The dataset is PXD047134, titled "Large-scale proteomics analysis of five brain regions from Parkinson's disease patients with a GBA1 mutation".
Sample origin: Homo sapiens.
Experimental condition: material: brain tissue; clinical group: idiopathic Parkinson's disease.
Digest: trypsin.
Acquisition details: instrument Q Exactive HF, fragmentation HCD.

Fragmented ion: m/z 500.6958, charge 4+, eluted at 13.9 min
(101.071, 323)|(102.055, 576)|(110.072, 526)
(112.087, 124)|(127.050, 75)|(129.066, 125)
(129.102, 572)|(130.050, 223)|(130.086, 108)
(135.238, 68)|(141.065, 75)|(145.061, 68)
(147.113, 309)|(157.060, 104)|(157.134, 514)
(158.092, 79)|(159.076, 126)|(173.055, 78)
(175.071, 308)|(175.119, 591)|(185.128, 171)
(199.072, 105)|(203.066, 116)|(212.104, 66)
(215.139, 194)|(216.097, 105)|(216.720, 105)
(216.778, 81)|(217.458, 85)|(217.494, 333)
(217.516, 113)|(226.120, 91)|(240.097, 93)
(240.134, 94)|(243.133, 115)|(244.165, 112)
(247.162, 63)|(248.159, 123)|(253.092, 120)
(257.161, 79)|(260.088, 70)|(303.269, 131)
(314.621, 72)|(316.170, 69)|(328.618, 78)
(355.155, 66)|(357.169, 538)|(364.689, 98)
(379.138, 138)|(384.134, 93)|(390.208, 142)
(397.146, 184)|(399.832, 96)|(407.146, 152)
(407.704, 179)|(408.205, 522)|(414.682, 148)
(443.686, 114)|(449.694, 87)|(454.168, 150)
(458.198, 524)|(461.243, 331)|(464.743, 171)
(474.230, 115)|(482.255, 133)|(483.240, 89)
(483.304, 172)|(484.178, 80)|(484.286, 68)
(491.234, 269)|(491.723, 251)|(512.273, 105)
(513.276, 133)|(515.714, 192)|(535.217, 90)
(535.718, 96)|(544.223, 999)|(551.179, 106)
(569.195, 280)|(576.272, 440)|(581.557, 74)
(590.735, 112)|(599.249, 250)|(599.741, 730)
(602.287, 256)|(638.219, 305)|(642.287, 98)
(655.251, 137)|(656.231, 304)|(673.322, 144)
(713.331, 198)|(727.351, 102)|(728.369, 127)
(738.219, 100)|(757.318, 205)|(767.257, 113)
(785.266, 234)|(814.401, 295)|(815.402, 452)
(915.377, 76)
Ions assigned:
101.071	immonium Q
102.055	immonium E
110.072	immonium H
112.087	immonium R-NH3
127.050	internal SG-H2O
145.061	internal SG
158.092	y1-NH3
173.055	internal GD
175.071	a2
175.119	y1
203.066	b2
216.097	internal TN
253.092	internal DH
260.088	b3
328.618	b7++
357.169	y6++
379.138	b4-H2O
384.134	b8-H2O++
390.208	y3
397.146	b4
414.682	y7++
454.168	b5
458.198	y8++
461.243	y4
515.714	y9++
535.217	y15+++
544.223	y10++
551.179	b6-H2O
569.195	b6
576.272	y5
599.249	y11-H2O++
599.741	y11-NH3++
638.219	b7-H2O
656.231	b7
713.331	y6
767.257	b8-H2O
785.266	b8
Top candidate: DSGHGDSEQGDSDHDATNR
Probability: 0.99
PTMs: none
Mass error: +0.3 ppm
Intensity explained: 50%
Cleavages seen: 16 of 18
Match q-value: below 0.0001
Taxon: Homo sapiens
Neutral mass: 1998.754 Da
Order not fixed by the main ion series: D1-S2, T17-N18